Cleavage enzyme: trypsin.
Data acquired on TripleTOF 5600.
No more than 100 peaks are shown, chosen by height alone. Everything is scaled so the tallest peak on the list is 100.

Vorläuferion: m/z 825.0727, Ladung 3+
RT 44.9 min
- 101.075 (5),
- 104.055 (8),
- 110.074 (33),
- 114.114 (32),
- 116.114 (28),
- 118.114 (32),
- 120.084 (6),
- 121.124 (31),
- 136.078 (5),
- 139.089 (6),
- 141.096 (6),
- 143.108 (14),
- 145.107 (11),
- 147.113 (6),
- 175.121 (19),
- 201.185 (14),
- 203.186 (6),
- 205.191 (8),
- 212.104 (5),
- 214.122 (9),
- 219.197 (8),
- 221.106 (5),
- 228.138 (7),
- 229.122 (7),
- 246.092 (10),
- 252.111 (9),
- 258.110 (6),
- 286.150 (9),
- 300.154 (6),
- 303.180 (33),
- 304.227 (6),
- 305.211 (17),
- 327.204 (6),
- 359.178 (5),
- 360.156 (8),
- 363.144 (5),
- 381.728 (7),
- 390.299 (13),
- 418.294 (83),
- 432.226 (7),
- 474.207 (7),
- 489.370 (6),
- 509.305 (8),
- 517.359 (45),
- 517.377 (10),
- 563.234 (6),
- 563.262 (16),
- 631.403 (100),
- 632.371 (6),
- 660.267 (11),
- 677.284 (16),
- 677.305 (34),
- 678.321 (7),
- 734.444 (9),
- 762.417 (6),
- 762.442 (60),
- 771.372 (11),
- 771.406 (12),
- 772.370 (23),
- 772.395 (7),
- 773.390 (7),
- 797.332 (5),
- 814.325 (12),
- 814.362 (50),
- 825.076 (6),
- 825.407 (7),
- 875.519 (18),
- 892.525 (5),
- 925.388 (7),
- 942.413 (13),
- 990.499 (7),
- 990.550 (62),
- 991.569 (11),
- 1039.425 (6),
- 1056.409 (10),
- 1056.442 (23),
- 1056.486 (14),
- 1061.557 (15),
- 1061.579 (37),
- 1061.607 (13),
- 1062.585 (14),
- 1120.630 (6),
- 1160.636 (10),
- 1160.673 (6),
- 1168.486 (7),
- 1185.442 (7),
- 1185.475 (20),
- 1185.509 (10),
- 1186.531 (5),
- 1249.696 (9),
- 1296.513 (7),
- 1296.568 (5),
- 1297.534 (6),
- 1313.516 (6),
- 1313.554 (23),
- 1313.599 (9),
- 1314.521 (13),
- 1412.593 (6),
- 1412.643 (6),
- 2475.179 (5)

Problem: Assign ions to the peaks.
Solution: y1 +R = 175.121, y2 +Q = 303.180, y3 +E = 432.226, y4 +M = 563.262, y5 +N = 677.305, y6 +H = 814.362, y7 +Q = 942.413, y9 +EN = 1185.509, y10 +Q = 1313.554, y11 +V = 1412.643, b1 +[iTRAQ8plex]-L = 418.294, b2 +V = 517.359, b3 +N = 631.403, b4 +M = 762.442, b5 +L = 875.519, b6 +D = 990.550, b7 +A = 1061.607, b8 +V = 1160.673, y2-NH3 = 286.150, y5-NH3 = 660.267, y6-NH3 = 797.332, y7-NH3 = 925.388, y8-NH3 = 1039.425, y9-NH3 = 1168.486, y10-NH3 = 1296.513, a1 = 390.299, a2 = 489.370, p 3+ = 825.076, internal NM = 246.092, internal HN = 252.111, internal QE = 258.110, internal LDA = 300.154, internal NML = 359.178, internal MLD = 360.156, Imm-M = 104.055, Imm-H = 110.074, whole tag = 305.211, reporter ion = 114.114, reporter ion = 116.114, reporter ion = 118.114, p 3+ 13C = 825.407

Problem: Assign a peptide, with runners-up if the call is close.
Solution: [iTRAQ8plex]-LVNMLDAVQENQHNMEQR
Probability correct: 99%

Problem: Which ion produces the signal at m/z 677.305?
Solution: The peak at m/z 677.305 is assigned to y5, which represents the last 5 residues (NMEQR), charge 1+.